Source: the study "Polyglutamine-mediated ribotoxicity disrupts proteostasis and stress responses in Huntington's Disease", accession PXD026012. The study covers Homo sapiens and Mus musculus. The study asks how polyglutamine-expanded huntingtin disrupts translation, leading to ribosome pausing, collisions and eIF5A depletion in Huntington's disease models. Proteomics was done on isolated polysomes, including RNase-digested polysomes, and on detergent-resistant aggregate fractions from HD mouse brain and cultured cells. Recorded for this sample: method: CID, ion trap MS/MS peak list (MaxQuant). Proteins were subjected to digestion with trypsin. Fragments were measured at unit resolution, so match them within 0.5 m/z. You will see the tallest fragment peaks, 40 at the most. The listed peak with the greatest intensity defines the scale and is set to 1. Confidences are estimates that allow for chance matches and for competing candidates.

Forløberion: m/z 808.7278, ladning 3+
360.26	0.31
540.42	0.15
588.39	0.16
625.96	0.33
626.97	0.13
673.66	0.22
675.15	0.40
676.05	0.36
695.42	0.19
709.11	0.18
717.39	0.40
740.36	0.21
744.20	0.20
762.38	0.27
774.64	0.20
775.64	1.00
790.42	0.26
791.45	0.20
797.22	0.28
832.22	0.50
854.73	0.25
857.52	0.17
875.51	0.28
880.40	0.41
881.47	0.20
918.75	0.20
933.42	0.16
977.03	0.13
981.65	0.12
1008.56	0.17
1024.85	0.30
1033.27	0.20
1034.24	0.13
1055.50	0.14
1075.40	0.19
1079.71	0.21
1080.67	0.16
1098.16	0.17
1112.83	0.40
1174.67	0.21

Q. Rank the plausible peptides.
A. SLDMDSIIAEVK[+43.0058]AQYEDIANR [very likely, 90%]

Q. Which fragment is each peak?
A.
y13++	775.64
y14++	832.22
y7	880.40
y6	717.39
y11++	675.15
y19++	1112.83
y10++	625.96
y3	360.26
b8	875.51
b7	762.38
b15++	854.73
b12++	673.66
b11	1174.67
y12++	740.36
y9	1079.71
b18++	1033.27
y7 M+1	881.47
b13++	709.11
y8	1008.56
b8-H2O	857.52
y9 M+1	1080.67
y5	588.39
y9++	540.42
y18++	1055.50

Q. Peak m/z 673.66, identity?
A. That's b12++ at m/z 673.66, in other words the first 12 residues (SLDMDSIIAEVK), charge 2+.

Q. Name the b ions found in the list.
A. b7, b8, b11, b12, b13, b15 and b18.